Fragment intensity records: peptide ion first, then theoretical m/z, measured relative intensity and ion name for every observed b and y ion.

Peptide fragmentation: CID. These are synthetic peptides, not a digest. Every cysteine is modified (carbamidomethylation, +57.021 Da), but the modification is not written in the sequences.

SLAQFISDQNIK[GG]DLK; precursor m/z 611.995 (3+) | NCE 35
201.123 <9%> "b2" / 260.197 <5%> "y2" / 272.160 <4%> "b3" / 375.224 <2%> "y3" / 400.219 <3%> "b4"
422.748 <1%> "y6^2" / 486.777 <3%> "y7^2" / 544.291 <6%> "y8^2" / 547.287 <4%> "b5" / 587.807 <19%> "y9^2"
617.362 <2%> "y4" / 644.349 <16%> "y10^2" / 660.372 <5%> "b6" / 717.883 <35%> "y11^2" / 730.446 <3%> "y5"
747.404 <1%> "b7" / 781.912 <14%> "y12^2" / 787.894 <8%> "b13^2" / 817.431 <100%> "y13^2" / 844.489 <2%> "y6"
862.430 <1%> "b8" / 1174.606 <1%> "y9"

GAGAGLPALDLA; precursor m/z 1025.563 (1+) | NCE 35
427.230 <3%> "b6" / 524.283 <2%> "b7" / 595.320 <9%> "b8" / 599.340 <100%> "y6" / 708.404 <26%> "b9"
712.424 <5%> "y7" / 769.445 <6%> "y8" / 823.431 <28%> "b10" / 840.483 <4%> "y9" / 897.504 <21%> "y10"
936.515 <67%> "b11" / 968.541 <3%> "y11"

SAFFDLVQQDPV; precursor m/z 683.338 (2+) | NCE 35
215.139 <8%> "y2" / 306.145 <2%> "b3" / 330.166 <9%> "y3" / 453.213 <5%> "b4" / 458.225 <8%> "y4"
568.240 <19%> "b5" / 586.283 <100%> "y5" / 780.393 <93%> "b7" / 798.436 <8%> "y7" / 908.451 <13%> "b8"
913.463 <12%> "y8" / 1036.510 <16%> "b9" / 1060.531 <4%> "y9" / 1151.537 <22%> "b10"

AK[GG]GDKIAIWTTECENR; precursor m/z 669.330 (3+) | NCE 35
289.162 <11%> "y2" / 314.182 <11%> "b2" / 354.142 <2%> "y5^2" / 364.208 <2%> "b6^2" / 371.204 <5%> "b3"
399.727 <13%> "b7^2" / 404.666 <11%> "y6^2" / 418.204 <12%> "y3" / 455.190 <16%> "y7^2" / 456.269 <37%> "b8^2"
486.231 <4%> "b4" / 548.230 <49%> "y8^2" / 549.309 <73%> "b9^2" / 578.235 <57%> "y4" / 599.833 <100%> "b10^2"
604.772 <5%> "y9^2" / 614.326 <6%> "b5" / 640.290 <6%> "y10^2" / 650.356 <36%> "b11^2" / 696.832 <3%> "y11^2"
707.278 <54%> "y5" / 714.878 <42%> "b12^2" / 727.410 <11%> "b6" / 760.880 <3%> "y12^2" / 794.893 <9%> "b13^2"
798.447 <28%> "b7" / 808.325 <82%> "y6" / 818.393 <7%> "y13^2" / 846.904 <44%> "y14^2" / 859.414 <16%> "b14^2"
909.373 <73%> "y7" / 911.531 <63%> "b8" / 916.436 <9%> "b15^2" / 967.973 <1%> "y15^2" / 1095.452 <29%> "y8"
1097.610 <21%> "b9" / 1198.658 <5%> "b10" / 1208.536 <2%> "y9"

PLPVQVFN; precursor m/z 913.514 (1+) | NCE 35
308.197 <2%> "b3" / 379.198 <4%> "y3" / 407.265 <10%> "b4" / 507.256 <10%> "y4" / 535.324 <22%> "b5"
606.325 <10%> "y5" / 634.392 <71%> "b6" / 703.377 <100%> "y6" / 781.461 <71%> "b7" / 816.461 <3%> "y7"

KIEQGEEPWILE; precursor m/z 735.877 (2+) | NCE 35
242.186 <1%> "b2" / 261.145 <19%> "y2" / 371.229 <4%> "b3" / 374.229 <3%> "y3" / 499.287 <2%> "b4"
549.267 <4%> "b9^2" / 560.308 <1%> "y4" / 605.809 <37%> "b10^2" / 657.361 <29%> "y5" / 662.351 <100%> "b11^2"
685.352 <16%> "b6" / 786.403 <11%> "y6" / 814.394 <35%> "b7" / 911.447 <2%> "b8" / 972.467 <3%> "y8"
1097.526 <16%> "b9" / 1100.526 <3%> "y9" / 1210.610 <67%> "b10" / 1229.568 <2%> "y10" / 1323.694 <4%> "b11"

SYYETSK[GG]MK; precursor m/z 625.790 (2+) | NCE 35
251.103 <28%> "b2" / 278.153 <7%> "y2" / 354.689 <1%> "y5^2" / 414.166 <32%> "b3" / 419.210 <1%> "y6^2"
487.217 <4%> "b7^2" / 500.742 <100%> "y7^2" / 520.291 <12%> "y3" / 543.209 <12%> "b4" / 552.737 <5%> "b8^2"
582.274 <12%> "y8^2" / 607.323 <80%> "y4" / 644.256 <6%> "b5" / 708.371 <45%> "y5" / 731.288 <7%> "b6"
837.413 <42%> "y6" / 973.426 <9%> "b7" / 1000.477 <54%> "y7" / 1104.467 <20%> "b8"

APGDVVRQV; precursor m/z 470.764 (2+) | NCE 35
169.097 <5%> "b2" / 226.119 <2%> "b3" / 246.145 <1%> "y2" / 300.695 <1%> "y5^2" / 341.146 <17%> "b4"
358.208 <1%> "y6^2" / 386.719 <2%> "y7^2" / 402.246 <14%> "y3" / 412.225 <21%> "b8^2" / 435.246 <100%> "y8^2"
440.214 <14%> "b5" / 501.314 <25%> "y4" / 539.282 <4%> "b6" / 600.383 <14%> "y5" / 695.383 <4%> "b7"
715.410 <5%> "y6" / 772.431 <25%> "y7" / 823.442 <4%> "b8" / 869.484 <1%> "y8"

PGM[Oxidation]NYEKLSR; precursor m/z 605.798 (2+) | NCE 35
175.119 <8%> "y1" / 262.151 <25%> "y2" / 302.117 <12%> "b3" / 375.235 <29%> "y3" / 416.160 <12%> "b4"
455.243 <8%> "y7^2" / 503.330 <71%> "y4" / 518.742 <12%> "b9^2" / 528.761 <88%> "y8^2" / 557.271 <100%> "y9^2"
579.223 <29%> "b5" / 632.373 <42%> "y5" / 708.266 <25%> "b6" / 795.436 <38%> "y6" / 836.361 <17%> "b7"
909.479 <38%> "y7" / 949.445 <12%> "b8" / 1036.477 <17%> "b9" / 1113.536 <8%> "y9"

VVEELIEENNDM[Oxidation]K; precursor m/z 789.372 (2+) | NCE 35
294.148 <9%> "y2" / 328.187 <7%> "b3" / 409.175 <12%> "y3" / 448.177 <4%> "y7^2" / 457.229 <14%> "b4"
523.218 <21%> "y4" / 561.261 <5%> "y9^2" / 570.313 <45%> "b5" / 625.782 <5%> "y10^2" / 637.261 <50%> "y5"
683.397 <77%> "b6" / 690.303 <41%> "y11^2" / 739.838 <5%> "y12^2" / 766.304 <55%> "y6" / 812.440 <30%> "b7"
895.346 <100%> "y7" / 941.483 <36%> "b8" / 1008.430 <61%> "y8" / 1055.526 <11%> "b9" / 1121.514 <12%> "y9"
1169.568 <12%> "b10" / 1250.557 <9%> "y10" / 1284.595 <5%> "b11" / 1379.599 <7%> "y11" / 1431.631 <7%> "b12"

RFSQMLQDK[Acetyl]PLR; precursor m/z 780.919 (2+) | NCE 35
304.177 <5%> "b2" / 385.256 <5%> "y3" / 456.269 <1%> "y7^2" / 503.742 <1%> "b8^2" / 519.267 <3%> "b4"
521.789 <2%> "y8^2" / 555.361 <87%> "y4" / 585.819 <1%> "y9^2" / 629.335 <1%> "y10^2" / 650.308 <5%> "b5"
670.388 <2%> "y5" / 693.864 <2%> "b11^2" / 702.869 <1%> "y11^2" / 763.392 <27%> "b6" / 798.447 <1%> "y6"
891.451 <4%> "b7" / 911.531 <2%> "y7" / 1006.477 <100%> "b8" / 1042.571 <2%> "y8" / 1176.583 <11%> "b9"
1257.662 <3%> "y10" / 1386.720 <4%> "b11" / 1404.730 <3%> "y11"

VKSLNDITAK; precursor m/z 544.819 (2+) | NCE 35
218.150 <10%> "y2" / 228.171 <4%> "b2" / 271.668 <8%> "b5^2" / 274.158 <1%> "y5^2" / 315.203 <3%> "b3"
319.198 <23%> "y3" / 329.182 <2%> "b6^2" / 385.724 <2%> "b7^2" / 387.721 <3%> "y7^2" / 428.287 <3%> "b4"
431.237 <3%> "y8^2" / 432.282 <68%> "y4" / 436.248 <4%> "b8^2" / 471.766 <7%> "b9^2" / 495.285 <100%> "y9^2"
657.357 <36%> "b6" / 661.352 <12%> "y6" / 770.441 <14%> "b7" / 774.436 <9%> "y7" / 861.468 <3%> "y8"
871.488 <10%> "b8" / 942.525 <21%> "b9" / 989.563 <7%> "y9"